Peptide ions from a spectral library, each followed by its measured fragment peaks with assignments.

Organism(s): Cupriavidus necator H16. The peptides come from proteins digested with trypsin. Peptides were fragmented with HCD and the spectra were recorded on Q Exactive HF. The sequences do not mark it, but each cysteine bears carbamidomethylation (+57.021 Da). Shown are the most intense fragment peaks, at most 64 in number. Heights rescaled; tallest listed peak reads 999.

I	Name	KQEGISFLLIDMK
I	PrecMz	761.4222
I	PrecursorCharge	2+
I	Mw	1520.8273
|| m/z || intensità || assegnazione ||
|| 110.072 || 122 ||  ||
|| 120.081 || 487 || immonium F ||
|| 129.066 || 81 ||  ||
|| 129.102 || 999 || y1-H2O ||
|| 130.086 || 184 || y1-NH3 ||
|| 136.076 || 212 ||  ||
|| 143.118 || 79 ||  ||
|| 147.113 || 434 || y1 ||
|| 157.134 || 157 ||  ||
|| 159.092 || 95 ||  ||
|| 175.119 || 197 ||  ||
|| 185.129 || 161 ||  ||
|| 185.165 || 135 ||  ||
|| 187.144 || 73 ||  ||
|| 199.181 || 120 || internal LL-CO ||
|| 201.124 || 94 || internal IS ||
|| 204.134 || 86 ||  ||
|| 213.160 || 84 ||  ||
|| 215.140 || 81 ||  ||
|| 222.124 || 106 ||  ||
|| 227.176 || 81 || internal LL ||
|| 228.134 || 90 ||  ||
|| 239.150 || 220 || b2-H2O ||
|| 240.098 || 112 || internal QE-H2O ||
|| 240.134 || 234 || b2-NH3 ||
|| 257.161 || 130 || b2 ||
|| 258.109 || 214 || internal QE ||
|| 277.119 || 115 ||  ||
|| 278.153 || 727 || y2 ||
|| 353.182 || 138 ||  ||
|| 386.203 || 122 || b3 ||
|| 393.180 || 425 || y3 ||
|| 408.190 || 78 ||  ||
|| 413.185 || 85 ||  ||
|| 461.277 || 84 || internal ISFL ||
|| 506.265 || 203 || y4 ||
|| 556.308 || 144 || b5 ||
|| 588.348 || 77 ||  ||
|| 619.349 || 167 || y5 ||
|| 623.828 || 82 ||  ||
|| 655.827 || 183 ||  ||
|| 688.369 || 102 || b12²⁺ ||
|| 701.437 || 73 ||  ||
|| 702.436 || 81 ||  ||
|| 732.435 || 113 || y6 ||
|| 752.912 || 145 || precursor-NH3²⁺ ||
|| 790.411 || 136 || b7 ||
|| 817.476 || 107 ||  ||
|| 879.501 || 93 || y7 ||
|| 893.427 || 187 ||  ||
|| 903.493 || 192 || b8 ||
|| 943.484 || 89 ||  ||
|| 964.515 || 130 ||  ||
|| 966.534 || 340 || y8 ||
|| 1016.578 || 194 || b9 ||
|| 1040.492 || 145 ||  ||
|| 1063.586 || 72 ||  ||
|| 1129.663 || 106 || b10 ||
|| 1136.640 || 222 || y10 ||
|| 1153.573 || 85 ||  ||
|| 1244.692 || 262 || b11 ||
|| 1265.682 || 381 || y11 ||
|| 1376.719 || 144 || y12-NH3 ||
|| 1393.743 || 130 || y12 ||
Match confidence: very strong